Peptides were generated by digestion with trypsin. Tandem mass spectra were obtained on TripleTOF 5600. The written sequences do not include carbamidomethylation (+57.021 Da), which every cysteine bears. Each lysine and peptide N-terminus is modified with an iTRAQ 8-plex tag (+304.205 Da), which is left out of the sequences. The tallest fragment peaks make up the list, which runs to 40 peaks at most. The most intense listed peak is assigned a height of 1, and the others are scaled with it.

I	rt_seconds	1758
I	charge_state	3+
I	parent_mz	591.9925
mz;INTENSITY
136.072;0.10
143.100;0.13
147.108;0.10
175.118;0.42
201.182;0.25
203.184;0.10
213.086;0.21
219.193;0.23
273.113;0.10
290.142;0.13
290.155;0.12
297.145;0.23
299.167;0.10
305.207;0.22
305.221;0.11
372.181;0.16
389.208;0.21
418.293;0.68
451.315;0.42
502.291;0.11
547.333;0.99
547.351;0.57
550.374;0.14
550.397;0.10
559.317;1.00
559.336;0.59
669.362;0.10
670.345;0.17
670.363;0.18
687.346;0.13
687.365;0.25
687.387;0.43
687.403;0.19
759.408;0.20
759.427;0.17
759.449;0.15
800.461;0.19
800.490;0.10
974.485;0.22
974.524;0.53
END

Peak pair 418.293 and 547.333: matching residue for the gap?
The separation is 129.040, consistent with glutamate (E) at residue mass 129.043.

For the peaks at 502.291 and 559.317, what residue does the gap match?
Spacing 57.026 -> glycine (G), residue mass 57.021.

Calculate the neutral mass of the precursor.
1772.956 Da, which is the difference m/z − 1.00728 multiplied by 3.

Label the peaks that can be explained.
y1 +R at 175.118; y2 +D at 290.142; y3 +V at 389.208; y4 +L at 502.291; y5 +G at 559.317; y6 +Q at 687.387; y7 +L at 800.461; b1 +I at 418.293; b2 +E at 547.333; b4 +PD at 759.427; b6 +TN at 974.524; y2-NH3 at 273.113; y3-NH3 at 372.181; y6-H2O at 669.362; y6-NH3 at 670.345; internal PD at 213.086

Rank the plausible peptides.
1) IEPDTNLQGLVDR (prob. 0.99)

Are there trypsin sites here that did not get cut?
None.